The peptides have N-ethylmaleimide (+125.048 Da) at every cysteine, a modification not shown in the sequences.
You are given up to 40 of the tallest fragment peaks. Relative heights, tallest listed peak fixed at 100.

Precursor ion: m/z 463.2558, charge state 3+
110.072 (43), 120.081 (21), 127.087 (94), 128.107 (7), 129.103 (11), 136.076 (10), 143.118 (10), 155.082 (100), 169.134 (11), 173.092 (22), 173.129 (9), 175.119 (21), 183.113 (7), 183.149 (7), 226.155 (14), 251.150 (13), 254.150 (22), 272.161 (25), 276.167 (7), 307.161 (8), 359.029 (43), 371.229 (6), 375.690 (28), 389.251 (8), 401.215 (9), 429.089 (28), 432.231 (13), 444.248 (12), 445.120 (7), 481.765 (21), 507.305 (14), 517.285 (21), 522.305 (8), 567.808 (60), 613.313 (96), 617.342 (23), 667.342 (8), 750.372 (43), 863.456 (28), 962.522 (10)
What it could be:
1. GPVTAVLHPCLR, near certain, 99%
Modifications: only the fixed ones
Formula: C62H102N18O16S
Calculated mass: 1386.7442 Da
Mass error: +1.0 ppm
Share of listed intensity explained: 76%
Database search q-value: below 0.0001
Protein: Protein purity of essence (poe, Q9VLT5)
Assignments:
110.072 43 H immonium
120.081 21 ?
127.087 94 a2
128.107 7 ?
129.103 11 ?
136.076 10 ?
143.118 10 ?
155.082 100 b2
169.134 11 ?
173.092 22 int TA
173.129 9 ?
175.119 21 y1
183.113 7 ?
183.149 7 ?
226.155 14 a3
251.150 13 int LH
254.150 22 b3
272.161 25 int VTA
276.167 7 ?
307.161 8 y4++
359.029 43 ?
371.229 6 int VTAV
375.690 28 y5++
389.251 8 ?
401.215 9 ?
429.089 28 ?
432.231 13 y6++
444.248 12 y11+++
445.120 7 ?
481.765 21 y7++
507.305 14 ?
517.285 21 y8++
522.305 8 ?
567.808 60 y9++
613.313 96 y4
617.342 23 y10++
667.342 8 ?
750.372 43 y5
863.456 28 y6
962.522 10 y7

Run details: Sample origin: Drosophila melanogaster. Conditions of this sample: strain: S2R+; material: cells; genotype: control knockdown (lacZ dsRNA). Proteins were cut into peptides with trypsin. Spectra were recorded on Q Exactive Plus using HCD fragmentation.